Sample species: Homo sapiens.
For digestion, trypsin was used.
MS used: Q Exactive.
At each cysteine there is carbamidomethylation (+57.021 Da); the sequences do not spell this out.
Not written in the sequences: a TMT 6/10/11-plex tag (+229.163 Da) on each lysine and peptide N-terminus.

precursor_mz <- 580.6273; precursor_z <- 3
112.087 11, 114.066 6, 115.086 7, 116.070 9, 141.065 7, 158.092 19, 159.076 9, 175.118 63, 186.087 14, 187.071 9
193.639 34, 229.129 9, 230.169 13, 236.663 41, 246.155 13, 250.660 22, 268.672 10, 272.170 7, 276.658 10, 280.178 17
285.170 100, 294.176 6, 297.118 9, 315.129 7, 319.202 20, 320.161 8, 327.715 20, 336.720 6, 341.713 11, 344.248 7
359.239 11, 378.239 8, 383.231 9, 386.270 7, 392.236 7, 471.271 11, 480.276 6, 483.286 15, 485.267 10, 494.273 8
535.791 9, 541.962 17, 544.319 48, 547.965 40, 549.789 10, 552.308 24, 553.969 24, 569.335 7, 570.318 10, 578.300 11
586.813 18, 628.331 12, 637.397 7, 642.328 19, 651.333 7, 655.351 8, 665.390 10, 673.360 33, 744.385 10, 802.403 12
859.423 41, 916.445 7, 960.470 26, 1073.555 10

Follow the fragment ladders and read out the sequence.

A neutral mass of 1738.860 Da follows from the precursor at m/z 580.6273 with charge 3+.

y ions: C-terminus first, starting mass water plus a proton (19.018):
y1 175.118: +156.100 = R
y2 246.155: +71.037 = A
y3 359.239: +113.084 = L/I
y5 544.319: +185.080 = possibly A + N, or G + Q
y6 673.360: +129.041 = E
y7 802.403: +129.043 = E
y8 859.423: +57.020 = G
y9 960.470: +101.047 = T
y10 1073.555: +113.085 = L/I
The gap from the last y ion to the whole peptide (MH+) is 666.31, which corresponds to a gap of unknown composition

Sequence with mass gaps: [gap 666.31]LTGEE[gap 185.080]LAR. I and L are not distinguished.

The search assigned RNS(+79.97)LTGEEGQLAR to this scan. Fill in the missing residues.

(+229.16)-RNS(+79.97) weighs 666.305, for the gap of 666.31.
GQ weighs 185.080, for the gap of 185.080.
The whole peptide comes to 1738.857 Da, against 1738.860 measured.

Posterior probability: 99%
Ions assigned:
112.087: imm R-NH3
141.065: internal TG-H2O
158.092: y1-NH3
159.076: internal TG
175.118: y1
186.087: internal GQ
187.071: internal GE
193.639: b1++
229.129: y2-NH3
230.169: whole tag
246.155: y2
250.660: b2++
285.170: b3-H3PO4++
297.118: internal EGQ-H2O
315.129: internal EGQ
341.713: b4-H3PO4++
359.239: y3
386.270: b1
392.236: b5-H3PO4++
483.286: b2-NH3
485.267: b7-H3PO4++
544.319: y5
547.965: p-H3PO4+++
549.789: b8-H3PO4++
569.335: b3-H3PO4
578.300: b9-H3PO4++
642.328: b10-H3PO4++
655.351: y6-H2O
673.360: y6
802.403: y7
859.423: y8
960.470: y9
1073.555: y10